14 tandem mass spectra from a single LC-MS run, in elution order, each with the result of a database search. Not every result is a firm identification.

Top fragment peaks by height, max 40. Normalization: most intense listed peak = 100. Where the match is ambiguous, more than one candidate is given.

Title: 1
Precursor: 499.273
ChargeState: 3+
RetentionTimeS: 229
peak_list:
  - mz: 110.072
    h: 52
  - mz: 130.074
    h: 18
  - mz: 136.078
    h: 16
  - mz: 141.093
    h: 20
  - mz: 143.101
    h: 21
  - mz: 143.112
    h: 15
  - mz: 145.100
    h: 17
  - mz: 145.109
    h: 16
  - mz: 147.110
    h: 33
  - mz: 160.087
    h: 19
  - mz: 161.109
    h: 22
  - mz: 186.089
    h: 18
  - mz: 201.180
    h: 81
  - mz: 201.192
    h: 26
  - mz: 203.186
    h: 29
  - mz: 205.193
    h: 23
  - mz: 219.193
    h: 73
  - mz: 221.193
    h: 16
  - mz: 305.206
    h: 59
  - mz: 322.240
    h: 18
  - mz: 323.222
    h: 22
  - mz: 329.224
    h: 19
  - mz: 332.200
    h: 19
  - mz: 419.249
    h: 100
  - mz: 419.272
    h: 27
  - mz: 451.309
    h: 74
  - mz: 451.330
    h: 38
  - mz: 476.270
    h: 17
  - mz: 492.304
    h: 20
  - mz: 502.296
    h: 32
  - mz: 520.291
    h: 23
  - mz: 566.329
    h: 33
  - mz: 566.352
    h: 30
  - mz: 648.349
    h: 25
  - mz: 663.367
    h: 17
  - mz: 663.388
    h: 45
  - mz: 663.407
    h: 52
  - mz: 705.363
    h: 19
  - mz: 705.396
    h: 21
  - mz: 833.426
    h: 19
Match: (+304.21)-NTQGQPDK(+304.21) (prob. 65%); something unlisted (prob. 35%)
Peak assignments:
419.25	b(1)
451.31	y(1)
663.41	y(3)
502.30	b(2)-H2O
566.35	y(2)
648.35	b(3)
520.29	b(2)
705.40	b(4)
492.30	a(2)
332.20	y(3)^2
833.43	b(5)

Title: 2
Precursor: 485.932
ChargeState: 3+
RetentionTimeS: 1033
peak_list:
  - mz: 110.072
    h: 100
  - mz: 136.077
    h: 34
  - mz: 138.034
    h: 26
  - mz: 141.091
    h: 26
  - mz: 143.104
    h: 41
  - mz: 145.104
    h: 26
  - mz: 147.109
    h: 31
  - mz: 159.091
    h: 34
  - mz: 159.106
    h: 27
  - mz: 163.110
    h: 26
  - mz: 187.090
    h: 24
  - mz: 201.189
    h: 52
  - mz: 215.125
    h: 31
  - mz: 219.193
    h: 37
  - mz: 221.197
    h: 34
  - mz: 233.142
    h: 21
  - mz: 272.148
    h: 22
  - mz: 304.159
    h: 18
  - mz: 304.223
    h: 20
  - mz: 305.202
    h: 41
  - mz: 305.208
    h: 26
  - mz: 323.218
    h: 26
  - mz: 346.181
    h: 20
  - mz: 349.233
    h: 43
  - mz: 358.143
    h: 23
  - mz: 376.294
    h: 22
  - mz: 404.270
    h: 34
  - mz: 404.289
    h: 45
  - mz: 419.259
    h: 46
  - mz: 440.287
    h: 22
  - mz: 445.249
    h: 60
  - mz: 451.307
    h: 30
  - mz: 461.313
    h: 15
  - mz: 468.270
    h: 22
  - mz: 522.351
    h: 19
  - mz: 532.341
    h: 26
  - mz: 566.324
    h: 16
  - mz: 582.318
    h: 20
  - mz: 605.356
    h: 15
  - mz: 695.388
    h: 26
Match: (+304.21)-VPMELHVGNR (prob. 45%); something unlisted (prob. 55%)
Peak assignments:
110.07	imm. H
445.25	y(4)
404.29	b(1)
305.21	cleaved tag
695.39	y(6)
358.14	PME internal
582.32	y(5)
346.18	y(3)

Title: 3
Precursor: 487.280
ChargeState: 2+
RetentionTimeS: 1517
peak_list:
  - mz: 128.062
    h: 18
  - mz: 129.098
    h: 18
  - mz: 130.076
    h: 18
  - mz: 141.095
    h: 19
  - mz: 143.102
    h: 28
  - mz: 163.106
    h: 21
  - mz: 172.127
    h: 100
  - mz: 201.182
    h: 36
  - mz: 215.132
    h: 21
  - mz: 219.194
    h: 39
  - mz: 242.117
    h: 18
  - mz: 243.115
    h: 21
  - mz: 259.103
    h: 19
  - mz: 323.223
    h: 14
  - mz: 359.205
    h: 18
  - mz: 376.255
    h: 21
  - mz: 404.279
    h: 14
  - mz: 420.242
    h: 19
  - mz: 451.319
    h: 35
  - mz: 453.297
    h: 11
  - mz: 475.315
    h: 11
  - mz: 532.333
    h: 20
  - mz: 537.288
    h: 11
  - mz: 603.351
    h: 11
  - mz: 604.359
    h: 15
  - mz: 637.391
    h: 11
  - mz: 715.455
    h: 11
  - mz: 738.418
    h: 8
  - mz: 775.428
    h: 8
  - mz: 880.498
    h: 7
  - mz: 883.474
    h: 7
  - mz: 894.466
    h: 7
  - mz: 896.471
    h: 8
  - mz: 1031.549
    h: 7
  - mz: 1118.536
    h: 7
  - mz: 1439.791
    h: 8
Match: none found

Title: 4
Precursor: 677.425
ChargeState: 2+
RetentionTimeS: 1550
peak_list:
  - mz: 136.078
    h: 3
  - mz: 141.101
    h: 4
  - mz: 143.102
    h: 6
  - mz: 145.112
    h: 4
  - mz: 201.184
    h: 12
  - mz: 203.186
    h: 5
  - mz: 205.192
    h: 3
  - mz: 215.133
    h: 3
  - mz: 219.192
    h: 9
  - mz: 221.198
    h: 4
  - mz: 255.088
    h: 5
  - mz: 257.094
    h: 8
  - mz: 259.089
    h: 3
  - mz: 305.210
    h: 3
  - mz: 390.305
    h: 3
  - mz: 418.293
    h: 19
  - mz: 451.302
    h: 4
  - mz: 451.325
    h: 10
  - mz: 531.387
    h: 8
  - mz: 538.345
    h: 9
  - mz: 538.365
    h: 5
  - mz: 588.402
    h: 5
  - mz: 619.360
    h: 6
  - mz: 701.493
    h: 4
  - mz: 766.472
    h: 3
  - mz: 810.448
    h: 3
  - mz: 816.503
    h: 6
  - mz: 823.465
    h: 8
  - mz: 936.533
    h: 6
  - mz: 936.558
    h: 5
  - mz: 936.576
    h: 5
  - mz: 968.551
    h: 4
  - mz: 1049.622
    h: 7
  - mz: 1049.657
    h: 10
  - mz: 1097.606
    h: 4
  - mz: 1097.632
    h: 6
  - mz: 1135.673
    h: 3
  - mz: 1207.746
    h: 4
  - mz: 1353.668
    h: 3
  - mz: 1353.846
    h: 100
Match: (+304.21)-LLGLDSK(+304.21) (prob. 45%); (+304.21)-ILGLDSK(+304.21) (prob. 25%); something unlisted (prob. 30%)
I/L variants: identical fragment masses.
Peak assignments for the first candidate:
418.29	b(1)
451.33	y(1)
538.35	y(2)
531.39	b(2)
816.50	b(5)
588.40	b(3)
936.58	y(6)
701.49	b(4)
766.47	y(4)
390.31	a(1)

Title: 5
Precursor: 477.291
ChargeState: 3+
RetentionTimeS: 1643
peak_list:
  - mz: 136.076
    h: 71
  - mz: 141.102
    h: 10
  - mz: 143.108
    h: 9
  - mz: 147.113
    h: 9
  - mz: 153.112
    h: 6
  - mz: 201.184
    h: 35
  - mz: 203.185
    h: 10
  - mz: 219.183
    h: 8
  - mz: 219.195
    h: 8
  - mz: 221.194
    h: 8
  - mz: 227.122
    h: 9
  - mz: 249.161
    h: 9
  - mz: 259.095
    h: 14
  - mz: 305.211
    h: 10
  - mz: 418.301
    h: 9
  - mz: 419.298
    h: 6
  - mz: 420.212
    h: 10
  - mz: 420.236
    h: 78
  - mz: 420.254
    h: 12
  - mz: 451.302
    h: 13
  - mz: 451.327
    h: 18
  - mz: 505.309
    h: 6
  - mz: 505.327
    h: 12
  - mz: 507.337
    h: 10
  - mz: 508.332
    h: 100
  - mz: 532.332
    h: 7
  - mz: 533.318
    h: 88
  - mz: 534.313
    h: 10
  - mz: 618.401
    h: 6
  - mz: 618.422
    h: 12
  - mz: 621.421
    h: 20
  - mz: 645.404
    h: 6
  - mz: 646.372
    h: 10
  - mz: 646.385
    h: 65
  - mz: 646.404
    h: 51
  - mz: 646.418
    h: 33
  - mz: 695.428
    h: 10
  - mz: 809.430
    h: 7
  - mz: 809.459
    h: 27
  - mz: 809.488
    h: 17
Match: (+304.21)-DLLYIGK(+304.21) (prob. 85%); something unlisted (prob. 15%)
Explained intensity: 57% | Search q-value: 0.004 | Order not fixed by the main ion series: none
Peak assignments:
508.33	y(2)
533.32	b(2)
420.24	b(1)
136.08	imm. Y
646.40	b(3)
809.46	b(4)
621.42	y(3)
451.33	y(1)
505.33	a(2)
618.42	a(3)
305.21	cleaved tag

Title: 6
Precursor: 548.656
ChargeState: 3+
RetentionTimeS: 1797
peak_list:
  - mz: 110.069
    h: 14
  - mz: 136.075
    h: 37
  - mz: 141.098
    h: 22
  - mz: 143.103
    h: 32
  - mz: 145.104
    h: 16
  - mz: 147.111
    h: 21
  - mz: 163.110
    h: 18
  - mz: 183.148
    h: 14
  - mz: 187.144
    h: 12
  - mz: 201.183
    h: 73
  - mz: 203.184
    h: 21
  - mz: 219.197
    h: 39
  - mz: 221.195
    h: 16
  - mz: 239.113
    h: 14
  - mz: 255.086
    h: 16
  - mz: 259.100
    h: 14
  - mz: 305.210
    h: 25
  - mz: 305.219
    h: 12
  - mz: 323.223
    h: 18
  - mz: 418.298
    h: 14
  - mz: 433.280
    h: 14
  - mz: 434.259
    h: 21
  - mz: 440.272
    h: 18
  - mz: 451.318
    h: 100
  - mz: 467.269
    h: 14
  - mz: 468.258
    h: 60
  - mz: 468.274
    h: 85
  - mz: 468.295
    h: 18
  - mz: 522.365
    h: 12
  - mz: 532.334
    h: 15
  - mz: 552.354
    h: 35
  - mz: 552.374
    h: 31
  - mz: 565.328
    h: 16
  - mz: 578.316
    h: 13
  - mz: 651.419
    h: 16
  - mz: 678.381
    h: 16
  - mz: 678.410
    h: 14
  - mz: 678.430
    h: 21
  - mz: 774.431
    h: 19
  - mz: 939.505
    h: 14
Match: unassigned

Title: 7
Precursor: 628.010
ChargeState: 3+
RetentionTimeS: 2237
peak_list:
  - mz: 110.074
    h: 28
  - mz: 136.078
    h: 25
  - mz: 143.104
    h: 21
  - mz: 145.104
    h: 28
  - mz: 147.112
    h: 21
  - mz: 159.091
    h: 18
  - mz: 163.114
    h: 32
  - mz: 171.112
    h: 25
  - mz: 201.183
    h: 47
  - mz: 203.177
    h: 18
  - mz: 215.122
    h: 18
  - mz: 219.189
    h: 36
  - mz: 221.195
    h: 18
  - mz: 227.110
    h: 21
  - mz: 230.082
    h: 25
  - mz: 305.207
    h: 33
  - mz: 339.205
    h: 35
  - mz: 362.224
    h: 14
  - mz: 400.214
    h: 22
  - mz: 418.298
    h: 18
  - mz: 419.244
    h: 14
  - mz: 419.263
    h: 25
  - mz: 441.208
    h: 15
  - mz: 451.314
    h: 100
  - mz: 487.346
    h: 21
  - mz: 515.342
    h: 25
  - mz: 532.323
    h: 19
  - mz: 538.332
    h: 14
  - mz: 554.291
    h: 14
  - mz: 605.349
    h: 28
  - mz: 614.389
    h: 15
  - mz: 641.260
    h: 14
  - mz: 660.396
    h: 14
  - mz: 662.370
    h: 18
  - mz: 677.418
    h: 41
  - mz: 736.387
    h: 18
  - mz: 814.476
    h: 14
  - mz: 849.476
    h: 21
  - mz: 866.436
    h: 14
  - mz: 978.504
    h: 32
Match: (+304.21)-NWMLELNPEK(+304.21) (prob. 75%); something unlisted (prob. 25%)
Peak assignments:
451.31	y(1)
677.42	y(3)
339.21	y(3)^2
978.50	b(5)
605.35	b(2)
419.26	b(1)
849.48	b(4)
736.39	b(3)
159.09	imm. W
660.40	y(3)-NH3

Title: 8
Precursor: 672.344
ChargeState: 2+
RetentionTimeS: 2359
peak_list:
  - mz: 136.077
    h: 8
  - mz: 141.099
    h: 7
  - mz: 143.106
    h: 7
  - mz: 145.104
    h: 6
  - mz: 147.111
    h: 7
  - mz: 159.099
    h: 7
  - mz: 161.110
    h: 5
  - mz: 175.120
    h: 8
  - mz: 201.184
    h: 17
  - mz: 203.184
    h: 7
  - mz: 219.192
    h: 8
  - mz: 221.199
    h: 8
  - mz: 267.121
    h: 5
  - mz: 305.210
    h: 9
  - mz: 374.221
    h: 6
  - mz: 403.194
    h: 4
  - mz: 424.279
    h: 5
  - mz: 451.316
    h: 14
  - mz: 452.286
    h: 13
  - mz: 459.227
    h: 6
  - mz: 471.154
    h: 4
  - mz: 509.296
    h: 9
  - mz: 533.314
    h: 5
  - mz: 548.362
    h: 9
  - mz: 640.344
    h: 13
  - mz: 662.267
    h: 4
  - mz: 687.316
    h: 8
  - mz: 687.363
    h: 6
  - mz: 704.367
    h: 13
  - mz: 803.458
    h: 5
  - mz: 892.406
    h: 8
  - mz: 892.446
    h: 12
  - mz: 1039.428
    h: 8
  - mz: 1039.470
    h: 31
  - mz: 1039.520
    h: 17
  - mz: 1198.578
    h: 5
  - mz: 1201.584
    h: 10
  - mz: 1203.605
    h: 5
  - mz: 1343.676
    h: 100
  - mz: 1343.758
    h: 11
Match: (+304.21)-FGMPMGPFR (prob. 40%); something unlisted (prob. 60%)
Peak assignments:
704.37	y(6)
452.29	b(1)
640.34	b(3)
509.30	b(2)
687.32	y(6)-NH3
175.12	y(1)
892.41	y(8)
459.23	y(4)-NH3
424.28	a(1)

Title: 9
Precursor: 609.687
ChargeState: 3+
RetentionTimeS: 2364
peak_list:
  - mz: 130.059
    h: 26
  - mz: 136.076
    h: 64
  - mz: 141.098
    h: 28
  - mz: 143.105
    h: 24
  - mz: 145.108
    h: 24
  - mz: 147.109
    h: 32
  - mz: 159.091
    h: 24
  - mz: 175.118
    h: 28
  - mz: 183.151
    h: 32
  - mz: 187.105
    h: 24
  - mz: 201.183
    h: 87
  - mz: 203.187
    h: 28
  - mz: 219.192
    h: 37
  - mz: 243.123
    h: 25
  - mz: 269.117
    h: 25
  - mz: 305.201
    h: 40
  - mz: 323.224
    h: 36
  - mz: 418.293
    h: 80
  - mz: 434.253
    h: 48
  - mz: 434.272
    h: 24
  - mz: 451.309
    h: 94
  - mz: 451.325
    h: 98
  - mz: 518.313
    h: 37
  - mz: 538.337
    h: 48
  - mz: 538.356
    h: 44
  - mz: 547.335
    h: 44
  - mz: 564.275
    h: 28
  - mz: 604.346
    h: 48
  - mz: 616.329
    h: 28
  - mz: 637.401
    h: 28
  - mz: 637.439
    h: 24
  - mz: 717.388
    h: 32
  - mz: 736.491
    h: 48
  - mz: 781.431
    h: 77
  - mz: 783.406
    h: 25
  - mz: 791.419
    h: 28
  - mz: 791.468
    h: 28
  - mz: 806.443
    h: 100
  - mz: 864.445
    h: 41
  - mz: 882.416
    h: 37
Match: (+304.21)-ELSTALEQLSK(+304.21) (prob. 65%); something unlisted (prob. 35%)
Peak assignments:
806.44	b(5)
451.33	y(1)
434.25	b(1)
538.36	y(2)
547.34	b(2)

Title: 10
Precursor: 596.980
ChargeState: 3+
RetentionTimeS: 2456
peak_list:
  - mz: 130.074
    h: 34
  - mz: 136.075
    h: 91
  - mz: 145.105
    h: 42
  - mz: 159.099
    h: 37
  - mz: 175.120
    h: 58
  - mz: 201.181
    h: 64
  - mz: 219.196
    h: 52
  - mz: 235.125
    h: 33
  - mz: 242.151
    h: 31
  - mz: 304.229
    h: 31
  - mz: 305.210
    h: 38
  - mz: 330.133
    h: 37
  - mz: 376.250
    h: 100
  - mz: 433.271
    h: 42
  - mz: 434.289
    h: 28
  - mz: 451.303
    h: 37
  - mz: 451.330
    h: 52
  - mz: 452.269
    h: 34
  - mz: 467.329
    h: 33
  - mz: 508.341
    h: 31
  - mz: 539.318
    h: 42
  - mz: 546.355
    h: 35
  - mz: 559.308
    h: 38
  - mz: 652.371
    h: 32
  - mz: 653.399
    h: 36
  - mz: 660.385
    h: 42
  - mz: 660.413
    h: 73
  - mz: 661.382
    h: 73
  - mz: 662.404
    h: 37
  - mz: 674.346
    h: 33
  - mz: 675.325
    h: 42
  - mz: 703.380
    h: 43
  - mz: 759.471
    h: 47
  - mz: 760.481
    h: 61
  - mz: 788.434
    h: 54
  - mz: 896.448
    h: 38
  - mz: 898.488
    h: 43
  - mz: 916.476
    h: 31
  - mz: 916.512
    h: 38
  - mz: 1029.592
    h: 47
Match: unassigned

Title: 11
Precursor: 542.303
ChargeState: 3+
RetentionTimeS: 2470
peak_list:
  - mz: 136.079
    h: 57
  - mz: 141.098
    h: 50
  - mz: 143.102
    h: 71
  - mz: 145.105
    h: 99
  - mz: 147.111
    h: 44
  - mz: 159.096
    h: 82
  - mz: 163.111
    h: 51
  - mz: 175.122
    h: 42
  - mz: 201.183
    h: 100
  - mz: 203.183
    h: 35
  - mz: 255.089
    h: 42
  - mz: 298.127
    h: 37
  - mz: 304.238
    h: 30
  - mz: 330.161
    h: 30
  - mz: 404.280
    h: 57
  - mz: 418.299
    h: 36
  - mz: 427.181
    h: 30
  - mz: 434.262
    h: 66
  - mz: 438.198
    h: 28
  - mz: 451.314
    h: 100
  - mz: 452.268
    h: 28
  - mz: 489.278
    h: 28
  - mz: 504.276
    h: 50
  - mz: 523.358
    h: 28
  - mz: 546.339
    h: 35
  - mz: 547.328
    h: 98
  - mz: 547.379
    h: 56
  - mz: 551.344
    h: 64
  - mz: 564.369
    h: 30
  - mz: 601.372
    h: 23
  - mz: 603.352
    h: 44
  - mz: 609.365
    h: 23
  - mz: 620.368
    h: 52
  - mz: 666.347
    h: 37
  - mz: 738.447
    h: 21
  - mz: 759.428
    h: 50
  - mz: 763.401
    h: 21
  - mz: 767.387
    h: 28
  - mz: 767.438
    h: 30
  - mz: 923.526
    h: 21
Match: (+304.21)-VFSEVGVVTEVR (prob. 95%)
Explained intensity: 24% | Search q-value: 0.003 | Order not fixed by the main ion series: S3-E4, T9-V11
Peak assignments:
551.34	b(2)
404.28	b(1)
620.37	b(3)-H2O
504.28	y(4)
759.43	y(7)
603.35	y(5)
175.12	y(1)
767.44	b(4)
523.36	a(2)
923.53	b(6)

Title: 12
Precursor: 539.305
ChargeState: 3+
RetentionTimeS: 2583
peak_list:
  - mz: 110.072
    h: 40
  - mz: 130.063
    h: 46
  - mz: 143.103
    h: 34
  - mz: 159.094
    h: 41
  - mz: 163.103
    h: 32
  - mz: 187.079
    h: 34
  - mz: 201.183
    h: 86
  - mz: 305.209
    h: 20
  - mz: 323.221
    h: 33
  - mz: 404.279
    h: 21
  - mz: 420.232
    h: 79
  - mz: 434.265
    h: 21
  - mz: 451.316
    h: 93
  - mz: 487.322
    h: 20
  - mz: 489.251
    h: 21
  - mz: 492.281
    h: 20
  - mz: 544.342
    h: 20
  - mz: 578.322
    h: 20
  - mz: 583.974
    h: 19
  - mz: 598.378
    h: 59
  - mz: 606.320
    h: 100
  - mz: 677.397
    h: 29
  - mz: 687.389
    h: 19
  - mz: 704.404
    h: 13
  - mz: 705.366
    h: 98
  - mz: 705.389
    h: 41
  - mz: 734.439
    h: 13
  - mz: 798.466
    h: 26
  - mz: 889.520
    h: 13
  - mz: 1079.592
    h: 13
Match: (+304.21)-DWVLAEFK(+304.21) (prob. 95%)
Explained intensity: 46% | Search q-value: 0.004 | Order not fixed by the main ion series: none
Peak assignments:
606.32	b(2)
451.32	y(1)
420.23	b(1)
598.38	y(2)
705.39	b(3)
159.09	imm. W
677.40	a(3)
798.47	y(4)
578.32	a(2)
687.39	b(3)-H2O
889.52	b(5)

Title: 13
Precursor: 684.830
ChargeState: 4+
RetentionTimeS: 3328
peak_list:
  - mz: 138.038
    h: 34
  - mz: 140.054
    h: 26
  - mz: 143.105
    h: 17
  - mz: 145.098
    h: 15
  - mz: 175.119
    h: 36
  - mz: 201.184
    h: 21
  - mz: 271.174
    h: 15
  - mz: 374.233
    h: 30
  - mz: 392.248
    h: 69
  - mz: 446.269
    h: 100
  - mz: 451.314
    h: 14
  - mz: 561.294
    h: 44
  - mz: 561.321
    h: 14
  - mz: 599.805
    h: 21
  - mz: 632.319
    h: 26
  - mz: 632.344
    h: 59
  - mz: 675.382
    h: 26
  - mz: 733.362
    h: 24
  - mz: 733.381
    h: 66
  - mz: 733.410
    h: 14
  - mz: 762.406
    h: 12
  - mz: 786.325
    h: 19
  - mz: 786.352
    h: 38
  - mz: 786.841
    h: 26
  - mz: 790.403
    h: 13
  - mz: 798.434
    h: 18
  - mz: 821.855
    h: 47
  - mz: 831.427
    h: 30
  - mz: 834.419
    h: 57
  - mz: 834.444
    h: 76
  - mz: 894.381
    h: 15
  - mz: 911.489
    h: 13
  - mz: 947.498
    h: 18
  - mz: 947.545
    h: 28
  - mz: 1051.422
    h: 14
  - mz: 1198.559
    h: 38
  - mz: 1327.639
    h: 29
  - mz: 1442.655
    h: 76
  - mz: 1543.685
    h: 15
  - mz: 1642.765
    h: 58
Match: no confident match

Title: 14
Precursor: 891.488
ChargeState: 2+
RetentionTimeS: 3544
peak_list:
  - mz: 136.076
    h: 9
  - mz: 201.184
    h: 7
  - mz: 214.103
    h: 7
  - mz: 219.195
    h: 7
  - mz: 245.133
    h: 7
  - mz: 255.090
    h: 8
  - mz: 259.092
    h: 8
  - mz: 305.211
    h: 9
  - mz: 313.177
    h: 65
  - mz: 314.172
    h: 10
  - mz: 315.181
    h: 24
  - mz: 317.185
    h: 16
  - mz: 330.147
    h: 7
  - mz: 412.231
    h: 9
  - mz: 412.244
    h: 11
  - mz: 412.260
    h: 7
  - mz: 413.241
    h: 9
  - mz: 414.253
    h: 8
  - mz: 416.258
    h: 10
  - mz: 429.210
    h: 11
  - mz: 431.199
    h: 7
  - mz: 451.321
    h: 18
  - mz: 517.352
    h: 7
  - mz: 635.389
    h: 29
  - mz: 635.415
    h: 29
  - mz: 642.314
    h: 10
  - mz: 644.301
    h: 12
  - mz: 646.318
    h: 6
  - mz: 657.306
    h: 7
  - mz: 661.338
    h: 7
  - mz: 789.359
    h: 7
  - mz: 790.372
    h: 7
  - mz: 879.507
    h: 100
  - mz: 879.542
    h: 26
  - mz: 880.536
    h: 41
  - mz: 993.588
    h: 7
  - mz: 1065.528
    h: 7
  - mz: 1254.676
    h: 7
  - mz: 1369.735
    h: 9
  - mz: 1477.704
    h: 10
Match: no peptide assigned

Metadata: The material is from Arachis hypogaea. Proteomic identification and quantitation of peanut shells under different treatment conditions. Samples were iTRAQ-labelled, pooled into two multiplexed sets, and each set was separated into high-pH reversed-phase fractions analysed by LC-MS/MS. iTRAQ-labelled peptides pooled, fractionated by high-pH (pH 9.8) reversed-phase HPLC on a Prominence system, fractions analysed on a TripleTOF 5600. Experimental condition: run type: fraction series; material: shell; extract: high-pH reversed-phase peptide fraction; itraq channels: mixed treatment conditions. Proteolysis was carried out with trypsin. The peptides were measured on TripleTOF 5600.